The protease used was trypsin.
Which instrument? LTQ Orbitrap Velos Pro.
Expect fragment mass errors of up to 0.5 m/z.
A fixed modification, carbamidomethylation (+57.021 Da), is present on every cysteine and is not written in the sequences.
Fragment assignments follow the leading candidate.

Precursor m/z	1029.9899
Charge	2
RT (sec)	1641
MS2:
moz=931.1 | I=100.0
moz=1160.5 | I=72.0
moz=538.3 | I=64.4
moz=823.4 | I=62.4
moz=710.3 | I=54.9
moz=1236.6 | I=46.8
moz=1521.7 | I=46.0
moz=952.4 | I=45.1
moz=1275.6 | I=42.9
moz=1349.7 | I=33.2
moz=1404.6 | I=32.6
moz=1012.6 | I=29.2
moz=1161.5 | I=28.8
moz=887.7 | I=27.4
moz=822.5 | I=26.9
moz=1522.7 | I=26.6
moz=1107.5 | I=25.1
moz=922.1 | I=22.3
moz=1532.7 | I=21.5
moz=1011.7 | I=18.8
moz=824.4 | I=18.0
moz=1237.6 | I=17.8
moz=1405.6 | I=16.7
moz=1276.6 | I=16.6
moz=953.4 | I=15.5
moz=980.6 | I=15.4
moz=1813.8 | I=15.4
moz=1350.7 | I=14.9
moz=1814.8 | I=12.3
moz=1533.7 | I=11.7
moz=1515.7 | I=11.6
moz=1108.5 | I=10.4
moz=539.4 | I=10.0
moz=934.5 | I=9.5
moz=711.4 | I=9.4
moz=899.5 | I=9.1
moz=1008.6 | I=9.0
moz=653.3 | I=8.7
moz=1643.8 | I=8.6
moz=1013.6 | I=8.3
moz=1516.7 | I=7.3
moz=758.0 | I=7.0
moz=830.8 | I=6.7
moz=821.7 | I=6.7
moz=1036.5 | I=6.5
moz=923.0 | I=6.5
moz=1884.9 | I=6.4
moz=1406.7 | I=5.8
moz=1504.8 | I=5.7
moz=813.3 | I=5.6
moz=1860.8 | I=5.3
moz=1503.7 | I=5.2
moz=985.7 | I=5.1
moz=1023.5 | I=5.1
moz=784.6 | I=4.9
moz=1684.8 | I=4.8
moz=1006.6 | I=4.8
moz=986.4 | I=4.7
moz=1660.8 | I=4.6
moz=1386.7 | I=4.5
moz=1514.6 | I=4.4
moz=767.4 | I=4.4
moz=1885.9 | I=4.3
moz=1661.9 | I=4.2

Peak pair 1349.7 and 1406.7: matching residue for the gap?
The residue matching the gap of 57.0 is glycine (G), residue mass 57.0.

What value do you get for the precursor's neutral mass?
The m/z less the proton mass (1.00728), all multiplied by 2, is 2057.965 Da.

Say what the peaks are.
538.3 y4+
653.3 y5+
710.3 y6+
823.4 y7+
952.4 y8+
1023.5 y9+
1160.5 y10+
1275.6 y11+
1404.6 y12+
1532.7 y13+
1660.8 y14+
830.8 y14++
887.7 y15++
1860.8 y16+
931.1 y16++
980.6 y17++
784.6 b7+
899.5 b8+
1036.5 b9+
1107.5 b10+
1236.6 b11+
1349.7 b12+
1406.7 b13+
1521.7 b14+
1684.8 b15+
1813.8 b16+
1884.9 b17+
934.5 y8-H2O+
1006.6 y9-NH3+
1386.7 y12-H2O+
1514.6 y13-H2O+
1515.7 y13-NH3+
758.0 y13-H2O++
1643.8 y14-NH3+
922.1 y16-H2O++
767.4 b7-NH3+
1503.7 b14-H2O+
1504.8 b14-NH3+
539.4 y4+ iso1
711.4 y6+ iso1
824.4 y7+ iso1
953.4 y8+ iso1
1108.5 b10+ iso1
1161.5 y10+ iso1
1237.6 b11+ iso1
1276.6 y11+ iso1
1350.7 b12+ iso1
1405.6 y12+ iso1
1516.7 y13-NH3+ iso1
1522.7 b14+ iso1
1533.7 y13+ iso1
1661.9 y14+ iso1
1814.8 b16+ iso1
1885.9 b17+ iso1

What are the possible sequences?
- VVSLQQEDHAELGDYEAR, 99%

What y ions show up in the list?
y4, y5, y6, y7, y8, y9, y10, y11, y12, y13, y14, y15, y16 and y17.